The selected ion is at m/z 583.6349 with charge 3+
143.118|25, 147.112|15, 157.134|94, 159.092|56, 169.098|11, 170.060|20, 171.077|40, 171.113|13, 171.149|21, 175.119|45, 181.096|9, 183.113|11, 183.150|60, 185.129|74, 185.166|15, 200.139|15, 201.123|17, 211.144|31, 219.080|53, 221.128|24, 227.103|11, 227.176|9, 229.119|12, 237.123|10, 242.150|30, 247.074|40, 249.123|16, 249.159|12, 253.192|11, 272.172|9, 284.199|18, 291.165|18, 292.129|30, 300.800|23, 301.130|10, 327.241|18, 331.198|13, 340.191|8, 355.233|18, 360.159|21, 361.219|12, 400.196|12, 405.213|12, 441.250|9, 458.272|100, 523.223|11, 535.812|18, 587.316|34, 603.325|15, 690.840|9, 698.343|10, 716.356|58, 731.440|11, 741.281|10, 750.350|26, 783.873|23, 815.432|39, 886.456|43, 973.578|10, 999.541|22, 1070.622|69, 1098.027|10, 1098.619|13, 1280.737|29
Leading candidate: DMLYQVLAVEEPSVR
Confidence: 0.99
Formula: C77H125N19O25S | Mass error: +0.8 ppm | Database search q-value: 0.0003
Matched peaks:
ion	m/z
y1+	175.119
a2+	219.080
y4-NH3++	221.128
b2+	247.074
internal VLA	284.199
b3+	360.159
y3+	361.219
internal LYQ	405.213
y4-NH3+	441.250
y4+	458.272
b4+	523.223
y5+	587.316
y6-H2O+	698.343
y6+	716.356
b6+	750.350
y7+	815.432
y8+	886.456
y9+	999.541
y10+	1098.619

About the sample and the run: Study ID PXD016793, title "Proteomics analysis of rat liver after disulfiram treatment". The sample comes from Rattus norvegicus. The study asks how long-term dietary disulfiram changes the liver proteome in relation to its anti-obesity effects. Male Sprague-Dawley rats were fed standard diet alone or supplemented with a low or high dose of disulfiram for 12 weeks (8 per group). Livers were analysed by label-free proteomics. Sample conditions: strain: Sprague-Dawley; material: liver; treatment: disulfiram; dose: 100 mg/kg body weight; medium: standard diet; time: 12 weeks. The digestion used trypsin. The instrument in this experiment was Q Exactive; ions were fragmented by HCD.